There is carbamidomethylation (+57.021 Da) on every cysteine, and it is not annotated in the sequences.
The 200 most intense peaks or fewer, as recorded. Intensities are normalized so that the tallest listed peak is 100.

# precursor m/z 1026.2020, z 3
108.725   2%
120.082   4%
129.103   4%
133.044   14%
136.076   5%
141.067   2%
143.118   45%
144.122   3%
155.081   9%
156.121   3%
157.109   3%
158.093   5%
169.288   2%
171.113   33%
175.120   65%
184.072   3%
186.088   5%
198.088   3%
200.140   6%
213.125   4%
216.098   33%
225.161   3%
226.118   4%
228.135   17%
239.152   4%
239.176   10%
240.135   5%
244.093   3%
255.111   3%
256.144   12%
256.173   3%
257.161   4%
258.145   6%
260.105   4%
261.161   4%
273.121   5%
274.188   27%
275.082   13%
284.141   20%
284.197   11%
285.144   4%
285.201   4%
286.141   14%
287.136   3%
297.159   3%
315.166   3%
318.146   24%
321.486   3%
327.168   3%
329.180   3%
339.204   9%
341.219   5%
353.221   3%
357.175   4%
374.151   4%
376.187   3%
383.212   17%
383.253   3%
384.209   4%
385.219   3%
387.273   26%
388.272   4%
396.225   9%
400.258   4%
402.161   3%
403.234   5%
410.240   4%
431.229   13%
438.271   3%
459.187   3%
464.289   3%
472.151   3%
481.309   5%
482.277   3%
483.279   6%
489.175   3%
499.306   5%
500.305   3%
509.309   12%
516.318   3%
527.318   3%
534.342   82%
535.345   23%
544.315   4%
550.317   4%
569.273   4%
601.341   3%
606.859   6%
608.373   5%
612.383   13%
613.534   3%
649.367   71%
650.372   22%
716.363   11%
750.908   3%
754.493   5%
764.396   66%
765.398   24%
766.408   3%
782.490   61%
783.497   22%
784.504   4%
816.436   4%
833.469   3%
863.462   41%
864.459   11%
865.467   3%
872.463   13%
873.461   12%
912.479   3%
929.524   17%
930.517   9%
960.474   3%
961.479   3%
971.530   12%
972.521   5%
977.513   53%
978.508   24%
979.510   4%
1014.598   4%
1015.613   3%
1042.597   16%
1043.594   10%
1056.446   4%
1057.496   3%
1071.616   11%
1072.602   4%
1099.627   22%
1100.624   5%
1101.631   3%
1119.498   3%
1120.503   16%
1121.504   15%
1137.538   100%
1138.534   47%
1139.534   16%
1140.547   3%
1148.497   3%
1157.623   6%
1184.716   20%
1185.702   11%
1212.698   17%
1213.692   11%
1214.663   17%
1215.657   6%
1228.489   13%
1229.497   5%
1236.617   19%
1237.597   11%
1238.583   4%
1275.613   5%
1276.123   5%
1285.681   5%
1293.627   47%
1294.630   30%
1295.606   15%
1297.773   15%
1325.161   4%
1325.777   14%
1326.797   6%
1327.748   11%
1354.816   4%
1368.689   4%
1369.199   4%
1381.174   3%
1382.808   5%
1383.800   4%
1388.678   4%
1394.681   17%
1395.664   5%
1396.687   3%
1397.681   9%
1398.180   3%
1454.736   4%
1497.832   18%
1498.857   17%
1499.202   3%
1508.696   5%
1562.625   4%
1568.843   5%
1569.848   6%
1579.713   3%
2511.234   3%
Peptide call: GLLGSVVRPGYILGDANTGVCNVDDFLVR (0.99)
Mods: only the fixed ones
Theoretical neutral mass: 3075.5812 Da
Bond coverage: 22 of 28
From protein: Alpha-aminoadipate reductase (lys-3, Q1K933)
Neutral mass: 3075.584 Da
Order not shown by the fragments: G1-L2, V7-R8, P9-Y11, L13-G14, A16-N17
Interpreted peaks: 175.120 y1 +R, 274.188 y2 +V, 387.273 y3 +L, 534.342 y4 +F, 649.367 y5 +D, 764.396 y6 +D, 863.462 y7 +V, 977.513 y8 +N, 1137.538 y9 +C, 569.273 y9 2+, 1236.617 y10 +V, 1293.627 y11 +G, 1394.681 y12 +T, 1325.161 y24 2+, 1368.689 y25 2+ +S, 171.113 b2 +GL, 284.197 b3 +L, 341.219 b4 +G, 527.318 b6 +SV, 782.490 b8 +VR, 1099.627 b11 +PGY, 550.317 b11 2+, 1212.698 b12 +I, 606.859 b12 2+, 1382.808 b14 +LG, 1497.832 b15 +D, 157.109 y1-H2O, 158.093 y1-NH3, 257.161 y2-NH3, 960.474 y8-NH3, 1120.503 y9-NH3, 1275.613 y11-H2O, 1388.678 y26-NH3 2+, 410.240 b5-H2O, 509.309 b6-H2O, 608.373 b7-H2O, 912.479 b19-NH3 2+, 143.118 a2, 754.493 a8, 1184.716 a12, 1354.816 a14, 155.081 int PG, 186.088 int AN, 198.088 int NT-H2O, 216.098 int NT, 240.135 int LGS-H2O, 244.093 int GDA, 255.111 int NTG-H2O, 258.145 int LGS, 260.105 int VC, 261.161 int FL, 273.121 int NTG, 275.082 int CN, 286.141 int LGD, 287.136 int ANT, 318.146 int PGY, 357.175 int LGDA, 374.151 int VCN, 376.187 int DFL, 402.161 int DANT, 431.229 int PGYI, 489.175 int CNVD, 544.315 int PGYIL, 120.082 immonium F, 133.044 immonium C(cam), 136.076 immonium Y, 144.122 a2 iso1, 285.201 b3 iso1, 535.345 y4 iso1, 650.372 y5 iso1, 765.398 y6 iso1, 766.408 y6 iso2, 783.497 b8 iso1, 784.504 b8 iso2, 864.459 y7 iso1, 865.467 y7 iso2, 961.479 y8-NH3 iso1, 978.508 y8 iso1, 979.510 y8 iso2, 1100.624 b11 iso1, 1101.631 b11 iso2, 1121.504 y9-NH3 iso1, 1138.534 y9 iso1, 1139.534 y9 iso2, 1140.547 y9 iso3, 1213.692 b12 iso1, 1294.630 y11 iso1, 1369.199 y25 2+ iso1, 1383.800 b14 iso1

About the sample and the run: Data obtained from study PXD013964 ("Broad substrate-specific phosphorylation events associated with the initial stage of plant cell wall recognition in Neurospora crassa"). The sample analysed here came from Neurospora crassa. Sample details: strain: FGSC 2489; genotype: wild type; medium: Vogel's salts, pre-grown on 2% sucrose; treatment: D-xylose; dose: 2 mM; time: 2 minute. The proteins were cleaved with trypsin. Mass spectrometer: Q Exactive.